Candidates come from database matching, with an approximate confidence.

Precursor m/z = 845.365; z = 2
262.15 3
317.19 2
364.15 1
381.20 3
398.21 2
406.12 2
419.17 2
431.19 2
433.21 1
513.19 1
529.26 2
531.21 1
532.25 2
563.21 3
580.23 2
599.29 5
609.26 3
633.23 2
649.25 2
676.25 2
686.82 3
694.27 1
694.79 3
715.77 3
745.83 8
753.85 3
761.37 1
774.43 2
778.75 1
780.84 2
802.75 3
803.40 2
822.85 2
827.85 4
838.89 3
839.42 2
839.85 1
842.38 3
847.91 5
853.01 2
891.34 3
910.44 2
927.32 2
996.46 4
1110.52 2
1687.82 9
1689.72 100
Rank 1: EAYESNPGGWAEHSR
Confidence: 90%
Close rivals: n/a
Modified residues: none
Elemental formula: C72H100N22O26
Bonds covered: 7 of 14
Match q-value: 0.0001
Protein match: Metal dependent phosphohydrolase (Amuc_1313, B2URQ2)
Protein positions: 17-31
Neutral mass: 1688.715 Da
Annotation: 262.15 (y(2)) | 364.15 (b(3)) | 381.20 (y(3)-H2O) | 580.23 (b(5)) | 599.29 (y(5)) | 676.25 (b(6)-H2O) | 694.27 (b(6)) | 780.84 (y(14)^2) | 842.38 (y(7)) | 996.46 (y(9)) | 1110.52 (y(10)) | 1689.72 (p)

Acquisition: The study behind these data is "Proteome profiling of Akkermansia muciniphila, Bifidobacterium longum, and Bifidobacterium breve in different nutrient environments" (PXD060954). Organism of origin: Akkermansia muciniphila ATCC BAA-835. Conditions of this sample: strain: ATCC BAA-835; treatment: monoculture; medium: BHI base medium; material: cell pellet; time: 24 h. Protease used: trypsin. Instrument | timsTOF Pro.